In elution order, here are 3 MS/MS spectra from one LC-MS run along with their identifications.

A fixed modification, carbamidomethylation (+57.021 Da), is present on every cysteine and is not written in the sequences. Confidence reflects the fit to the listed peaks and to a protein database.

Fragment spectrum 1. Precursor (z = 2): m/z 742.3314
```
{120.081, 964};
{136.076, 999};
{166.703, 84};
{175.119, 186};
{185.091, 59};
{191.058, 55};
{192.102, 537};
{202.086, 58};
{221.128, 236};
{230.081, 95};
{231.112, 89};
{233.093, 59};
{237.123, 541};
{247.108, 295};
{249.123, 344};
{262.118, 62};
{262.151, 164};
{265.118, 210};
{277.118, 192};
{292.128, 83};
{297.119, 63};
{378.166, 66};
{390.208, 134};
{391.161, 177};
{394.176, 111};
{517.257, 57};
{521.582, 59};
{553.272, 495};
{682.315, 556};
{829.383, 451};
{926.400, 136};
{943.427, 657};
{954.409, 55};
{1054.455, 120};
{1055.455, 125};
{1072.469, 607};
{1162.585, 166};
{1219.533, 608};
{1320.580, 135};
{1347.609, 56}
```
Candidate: YTFENFQ[Deamidated]YQSR, almost certain
Theoretical neutral mass: 1482.6416 Da; Backbone bonds with an ion: 10 of 10; Taxon: Homo sapiens; Neutral mass: 1482.648 Da
Fragment annotation:
120.081,F immonium
136.076,Y immonium
175.119,y1
221.128,internal TF-28
231.112,internal TF-18
237.123,a2
247.108,b2-18
249.123,internal TF
262.118,internal NF
262.151,y2
265.118,b2
277.118,internal FE
292.128,internal YQ
378.166,internal TFE
390.208,y3
391.161,internal FEN
394.176,b3-18
553.272,y4
682.315,y5
829.383,y6
926.400,y7-17
943.427,y7
1054.455,y8-18
1055.455,y8-18 M+1
1072.469,y8
1219.533,y9
1320.580,y10

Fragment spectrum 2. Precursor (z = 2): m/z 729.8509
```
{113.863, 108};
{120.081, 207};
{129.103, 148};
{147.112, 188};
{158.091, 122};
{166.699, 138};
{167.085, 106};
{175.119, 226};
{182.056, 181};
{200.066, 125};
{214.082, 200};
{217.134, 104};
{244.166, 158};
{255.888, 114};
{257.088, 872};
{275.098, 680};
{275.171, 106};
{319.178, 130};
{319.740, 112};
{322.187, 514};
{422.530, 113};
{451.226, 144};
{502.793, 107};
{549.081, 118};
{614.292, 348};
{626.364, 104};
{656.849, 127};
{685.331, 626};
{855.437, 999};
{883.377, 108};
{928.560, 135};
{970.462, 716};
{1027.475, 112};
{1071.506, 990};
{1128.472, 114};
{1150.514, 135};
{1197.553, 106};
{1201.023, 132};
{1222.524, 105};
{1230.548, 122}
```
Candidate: [Carbamyl]-SSGLTDGIAYEFR, almost certain
Theoretical neutral mass: 1457.6787 Da; Backbone bonds with an ion: 9 of 12; Taxon: Homo sapiens; Neutral mass: 1457.687 Da
Fragment annotation:
120.081,F immonium
158.091,y1-17
175.119,y1
200.066,b2-18
257.088,b3-18
275.098,b3
322.187,y2
451.226,y3
614.292,y4
685.331,y5
855.437,y7
970.462,y8
1071.506,y9

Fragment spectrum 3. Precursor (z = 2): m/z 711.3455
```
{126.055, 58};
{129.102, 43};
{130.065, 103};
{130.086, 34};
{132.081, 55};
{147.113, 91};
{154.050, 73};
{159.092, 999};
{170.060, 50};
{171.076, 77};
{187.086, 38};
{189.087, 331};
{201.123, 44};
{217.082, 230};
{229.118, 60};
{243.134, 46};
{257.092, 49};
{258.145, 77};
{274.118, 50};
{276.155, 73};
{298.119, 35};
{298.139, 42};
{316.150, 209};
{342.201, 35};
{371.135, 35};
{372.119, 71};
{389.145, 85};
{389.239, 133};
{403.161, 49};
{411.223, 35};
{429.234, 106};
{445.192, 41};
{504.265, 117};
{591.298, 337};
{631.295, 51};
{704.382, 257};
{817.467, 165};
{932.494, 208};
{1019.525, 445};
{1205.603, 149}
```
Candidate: SEWSDLLSDLQ[Deamidated]K, almost certain
Theoretical neutral mass: 1420.6722 Da; Backbone bonds with an ion: 10 of 11; Taxon: Homo sapiens; Neutral mass: 1420.676 Da
Fragment annotation:
129.102,y1-18
130.086,y1-17
147.113,y1
159.092,W immonium
189.087,a2
201.123,internal LS
217.082,b2
229.118,internal DL
243.134,internal LQ[Deamidated]
258.145,y2-18
274.118,internal WS
276.155,y2
298.139,internal SDL-18
316.150,internal SDL
342.201,internal DLL
371.135,internal WSD-18
389.145,internal WSD
389.239,y3
403.161,b3
429.234,internal SDLL
445.192,internal SDLQ[Deamidated]
504.265,y4
591.298,y5
704.382,y6
817.467,y7
932.494,y8
1019.525,y9
1205.603,y10

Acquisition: organism=Homo sapiens. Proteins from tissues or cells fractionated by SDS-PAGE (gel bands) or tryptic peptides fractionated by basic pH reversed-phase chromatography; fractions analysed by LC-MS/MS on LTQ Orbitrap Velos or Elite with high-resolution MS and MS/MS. Sample conditions: clinical group: histologically normal; time: adult; material: heart; extract: basic reversed-phase peptide fractionation; method: basic reversed-phase fractionation, LTQ Orbitrap Velos; fraction: 03. The proteins had been digested by trypsin. The spectra were recorded with HCD fragmentation.